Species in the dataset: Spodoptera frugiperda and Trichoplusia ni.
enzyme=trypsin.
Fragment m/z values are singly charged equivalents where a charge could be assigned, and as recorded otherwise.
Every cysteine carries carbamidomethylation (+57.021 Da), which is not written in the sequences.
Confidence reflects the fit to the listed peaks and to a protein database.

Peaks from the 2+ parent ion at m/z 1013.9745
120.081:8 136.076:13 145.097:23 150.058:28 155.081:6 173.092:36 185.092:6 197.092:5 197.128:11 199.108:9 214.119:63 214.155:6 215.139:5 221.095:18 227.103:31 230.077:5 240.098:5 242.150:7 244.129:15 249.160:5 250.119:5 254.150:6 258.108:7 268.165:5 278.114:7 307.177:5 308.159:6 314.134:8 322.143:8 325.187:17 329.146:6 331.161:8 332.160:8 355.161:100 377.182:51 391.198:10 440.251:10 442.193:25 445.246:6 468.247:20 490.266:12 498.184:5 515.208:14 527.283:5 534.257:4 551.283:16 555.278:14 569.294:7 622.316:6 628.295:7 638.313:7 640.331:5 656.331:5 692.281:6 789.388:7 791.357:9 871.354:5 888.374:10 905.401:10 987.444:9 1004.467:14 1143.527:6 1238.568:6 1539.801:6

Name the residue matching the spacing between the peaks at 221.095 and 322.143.
A residue mass of 101.048, that of threonine (T), matches the observed gap of 101.048.

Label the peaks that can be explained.
150.06: y_1
221.10: y_2
322.14: y_3
789.39: y_7
214.12: b_2
377.18: b_3
490.27: b_4
791.36: b_7
905.40: b_8
1004.47: b_9
1238.57: b_11
197.09: b_2-NH3
888.37: b_8-NH3
987.44: b_9-NH3
314.13: internal SPE
329.15: internal DNV
332.16: internal FSP
355.16: internal PEQ
391.20: internal NYL
442.19: internal SPEQ
468.25: internal PEQI
569.29: internal PEQIT
640.33: internal PEQITA
120.08: immonium F
136.08: immonium Y

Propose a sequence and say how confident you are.
VNYLGEDNVFSPEQITAM, 95%

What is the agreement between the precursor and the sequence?
The deviation from the calculated m/z of 1013.9750 is -0.4 ppm.

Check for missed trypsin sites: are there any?
No missed sites.

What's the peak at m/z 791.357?
m/z 791.357: b_7, the first 7 residues (VNYLGED), charge 1+.